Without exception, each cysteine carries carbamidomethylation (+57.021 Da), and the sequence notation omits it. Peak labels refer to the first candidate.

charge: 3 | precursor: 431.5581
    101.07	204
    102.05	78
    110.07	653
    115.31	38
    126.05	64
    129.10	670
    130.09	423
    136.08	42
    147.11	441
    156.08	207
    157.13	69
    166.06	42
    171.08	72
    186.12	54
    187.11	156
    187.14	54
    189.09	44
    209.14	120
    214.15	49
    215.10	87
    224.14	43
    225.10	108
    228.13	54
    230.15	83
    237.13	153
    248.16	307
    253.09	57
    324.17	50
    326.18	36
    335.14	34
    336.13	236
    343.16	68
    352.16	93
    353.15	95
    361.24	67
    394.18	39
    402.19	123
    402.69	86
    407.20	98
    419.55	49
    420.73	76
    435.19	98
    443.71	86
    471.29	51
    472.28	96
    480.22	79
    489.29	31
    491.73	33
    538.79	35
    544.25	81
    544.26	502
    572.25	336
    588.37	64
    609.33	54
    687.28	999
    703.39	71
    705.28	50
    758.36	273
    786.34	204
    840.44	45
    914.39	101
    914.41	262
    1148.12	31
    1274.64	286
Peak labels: 147.11 = y1, 248.16 = y2, 361.24 = y3, 489.29 = y4, 588.37 = y5, 703.39 = y6, 840.44 = y7, 420.73 = y7(2+), 538.79 = y9(2+), 705.28 = b6, 353.15 = b6(2+), 402.69 = b7(2+), 129.10 = y1-H2O, 130.09 = y1-NH3, 230.15 = y2-H2O, 471.29 = y4-H2O, 472.28 = y4-NH3, 336.13 = b3-H2O, 435.19 = b4-H2O, 572.25 = b5-H2O, 687.28 = b6-H2O, 786.34 = b7-H2O, 914.41 = b8-H2O, 102.05 = a1, 189.09 = a2, 187.11 = DV-CO internal, 209.14 = HV-CO internal, 215.10 = DV internal, 225.10 = SH internal, 228.13 = VQ internal, 237.13 = HV internal, 253.09 = HD internal, 324.17 = SHV internal, 343.16 = DVQ internal, 352.16 = VHD internal, 480.22 = HDVQ internal, 101.07 = Imm-Q, 110.07 = Imm-H
What it could be:
#1 ESHVHDVQITK	secure, 99%
Chemical formula: C55H89N17O19
Monoisotopic mass: 1291.6521 Da
Error: +0.3 ppm
Explained intensity: 73%
Bond coverage: 8 of 10
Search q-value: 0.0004

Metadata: The protease here was trypsin. Instrument: Q Exactive. Multiply charged fragments may be listed at their singly charged m/z, since the data were charge-deconvoluted.